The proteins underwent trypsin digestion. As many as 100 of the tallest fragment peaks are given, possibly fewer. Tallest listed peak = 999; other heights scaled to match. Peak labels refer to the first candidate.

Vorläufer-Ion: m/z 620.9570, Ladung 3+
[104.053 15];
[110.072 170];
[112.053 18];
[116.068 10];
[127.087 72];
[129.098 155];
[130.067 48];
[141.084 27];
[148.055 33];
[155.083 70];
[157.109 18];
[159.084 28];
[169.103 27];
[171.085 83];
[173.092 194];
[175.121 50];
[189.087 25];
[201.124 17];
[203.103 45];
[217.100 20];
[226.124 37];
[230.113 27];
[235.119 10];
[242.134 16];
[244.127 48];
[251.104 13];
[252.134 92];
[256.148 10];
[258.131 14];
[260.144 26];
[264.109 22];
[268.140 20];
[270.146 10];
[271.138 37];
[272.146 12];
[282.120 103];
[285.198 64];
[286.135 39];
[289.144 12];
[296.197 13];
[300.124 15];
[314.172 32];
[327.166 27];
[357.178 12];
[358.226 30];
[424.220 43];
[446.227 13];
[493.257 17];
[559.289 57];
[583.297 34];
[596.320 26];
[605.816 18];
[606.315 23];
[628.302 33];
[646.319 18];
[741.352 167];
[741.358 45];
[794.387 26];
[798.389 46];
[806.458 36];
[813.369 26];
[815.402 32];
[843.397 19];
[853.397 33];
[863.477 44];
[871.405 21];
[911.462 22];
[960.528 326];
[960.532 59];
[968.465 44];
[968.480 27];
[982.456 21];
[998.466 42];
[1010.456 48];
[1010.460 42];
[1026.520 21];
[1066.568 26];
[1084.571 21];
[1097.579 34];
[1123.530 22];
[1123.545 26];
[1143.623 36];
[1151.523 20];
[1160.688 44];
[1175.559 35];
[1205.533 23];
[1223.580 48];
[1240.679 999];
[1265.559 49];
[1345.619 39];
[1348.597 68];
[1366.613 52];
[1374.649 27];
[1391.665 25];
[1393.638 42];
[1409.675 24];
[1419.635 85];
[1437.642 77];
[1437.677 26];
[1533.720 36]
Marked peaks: 173.092 y2 | 230.113 y3 | 327.166 y4 | 424.220 y5 | 1151.523 b10 | 1265.559 b11 | 1366.613 b12 | 1437.642 b13 | 155.083 y2-H2O | 296.197 b3-H2O | 1348.597 b12-H2O | 1419.635 b13-H2O | 104.053 immonium M | 110.072 immonium H
Hits: {"LTVASHEEM[+15.9949]HNTAPPGPG": "favoured", "LTVASHEEMH[+15.9949]NTAPPGPG": "outside chance"}
The doubt is over which residue is modified.